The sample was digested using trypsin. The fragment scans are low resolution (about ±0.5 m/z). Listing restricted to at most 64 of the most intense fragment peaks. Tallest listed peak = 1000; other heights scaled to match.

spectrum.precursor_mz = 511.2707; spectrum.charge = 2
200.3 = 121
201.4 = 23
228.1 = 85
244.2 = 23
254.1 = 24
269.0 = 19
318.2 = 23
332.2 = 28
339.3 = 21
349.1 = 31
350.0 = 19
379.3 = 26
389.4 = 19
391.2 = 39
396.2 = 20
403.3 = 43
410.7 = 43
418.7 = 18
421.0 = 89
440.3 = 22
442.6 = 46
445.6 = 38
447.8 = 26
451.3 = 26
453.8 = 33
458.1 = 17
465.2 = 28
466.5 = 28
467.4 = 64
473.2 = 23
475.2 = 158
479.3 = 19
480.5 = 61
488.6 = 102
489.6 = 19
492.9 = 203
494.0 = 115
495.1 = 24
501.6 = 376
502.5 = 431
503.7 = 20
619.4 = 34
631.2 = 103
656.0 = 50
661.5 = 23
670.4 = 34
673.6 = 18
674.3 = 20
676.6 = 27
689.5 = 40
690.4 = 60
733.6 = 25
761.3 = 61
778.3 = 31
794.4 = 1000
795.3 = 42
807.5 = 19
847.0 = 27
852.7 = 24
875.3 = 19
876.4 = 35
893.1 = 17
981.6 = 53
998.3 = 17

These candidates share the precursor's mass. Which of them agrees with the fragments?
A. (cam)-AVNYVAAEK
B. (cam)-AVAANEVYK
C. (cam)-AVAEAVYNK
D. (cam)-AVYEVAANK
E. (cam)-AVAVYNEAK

Answer: D
Looking at matched b and y ions, we get 5 for A, 4 for B, 5 for C, 12 for D and 4 for E.

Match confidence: 0.85
Assignments: y3 at 332.2, y4 at 403.3, y6 at 631.2, y7 at 794.4, b2 at 228.1, b3 at 391.2, b5 at 619.4, b6 at 690.4, b7 at 761.3, y2-NH3 at 244.2, y8-NH3 at 876.4, a2 at 200.3, y7 isotope at 795.3